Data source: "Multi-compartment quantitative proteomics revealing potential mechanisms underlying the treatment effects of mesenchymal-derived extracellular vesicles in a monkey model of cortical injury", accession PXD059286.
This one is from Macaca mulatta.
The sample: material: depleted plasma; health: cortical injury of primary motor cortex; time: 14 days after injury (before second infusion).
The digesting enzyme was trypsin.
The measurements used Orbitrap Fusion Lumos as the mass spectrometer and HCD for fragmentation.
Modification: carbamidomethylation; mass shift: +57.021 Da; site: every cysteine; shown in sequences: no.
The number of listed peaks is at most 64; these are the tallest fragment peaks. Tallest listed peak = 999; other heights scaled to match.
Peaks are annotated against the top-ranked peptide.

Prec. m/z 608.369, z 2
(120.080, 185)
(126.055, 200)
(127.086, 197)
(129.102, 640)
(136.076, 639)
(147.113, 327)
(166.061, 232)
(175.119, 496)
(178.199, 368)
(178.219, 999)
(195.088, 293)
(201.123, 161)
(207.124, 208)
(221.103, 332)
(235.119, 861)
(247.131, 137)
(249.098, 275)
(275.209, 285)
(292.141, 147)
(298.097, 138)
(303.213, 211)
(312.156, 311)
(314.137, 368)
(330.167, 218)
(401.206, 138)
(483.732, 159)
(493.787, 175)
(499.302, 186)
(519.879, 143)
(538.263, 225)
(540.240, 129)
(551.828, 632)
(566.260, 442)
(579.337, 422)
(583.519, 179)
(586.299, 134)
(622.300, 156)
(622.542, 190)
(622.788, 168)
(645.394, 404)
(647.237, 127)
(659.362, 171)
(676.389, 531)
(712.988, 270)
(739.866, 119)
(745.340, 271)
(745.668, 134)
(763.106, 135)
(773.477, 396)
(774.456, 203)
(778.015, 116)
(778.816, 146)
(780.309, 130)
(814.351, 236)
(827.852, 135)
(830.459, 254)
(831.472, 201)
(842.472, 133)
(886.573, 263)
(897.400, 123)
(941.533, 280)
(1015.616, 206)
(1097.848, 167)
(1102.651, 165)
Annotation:
y1-H2O: 129.102
y10^2: 551.828
y6: 645.394
y1: 147.113
b3-H2O: 312.156
y2: 275.209
b9: 941.533
y8: 886.573
b3: 330.167
y9: 1015.616
y9-H2O^2: 499.302
y10: 1102.651
b2: 201.123
b8: 842.472
Plausible peptides:
- ISELKAEAVKK, 0.99
Molecular formula: C54H98N14O17 | Calculated monoisotopic mass: 1214.7234 Da | Cleavages seen: 7 of 10 | Neutral mass: 1214.723 Da